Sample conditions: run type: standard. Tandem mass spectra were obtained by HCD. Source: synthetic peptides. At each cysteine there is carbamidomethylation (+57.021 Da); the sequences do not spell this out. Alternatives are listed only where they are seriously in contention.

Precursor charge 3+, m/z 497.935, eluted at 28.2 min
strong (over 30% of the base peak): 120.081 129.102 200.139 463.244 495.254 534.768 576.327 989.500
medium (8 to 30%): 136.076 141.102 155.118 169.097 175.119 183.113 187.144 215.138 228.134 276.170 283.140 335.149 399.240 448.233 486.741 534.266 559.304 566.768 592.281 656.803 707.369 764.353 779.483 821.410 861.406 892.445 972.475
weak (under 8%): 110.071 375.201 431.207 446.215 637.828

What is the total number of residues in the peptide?
Number of residues: 12.

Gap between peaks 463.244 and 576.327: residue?
The residue mass of leucine or isoleucine (L/I) is 113.084, which matches the gap of 113.083.

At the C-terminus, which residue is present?
It is lysine (K).

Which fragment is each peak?
y3 463.244
y4 576.327
y5 707.369
y6 821.410
y7 892.445
y8 989.500
y8^2 495.254
y9^2 559.304
b2 228.134
b3 375.201
y1-H2O 129.102
y3-NH3 446.215
y8-NH3 972.475
y8-NH3^2 486.741
a2 200.139
internal-PA-CO 141.102
internal-PA 169.097
internal-FK 276.170
internal-PAN 283.140
imm. F 120.081

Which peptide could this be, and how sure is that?
1) NLFKPANMICRK (confidence 99%)

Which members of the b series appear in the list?
b2 and b3.

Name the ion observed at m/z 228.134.
Assignment for m/z 228.134: b2, i.e. the first 2 residues (NL), charge 1+.

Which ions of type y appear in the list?
y3, y4, y5, y6, y7, y8 and y9.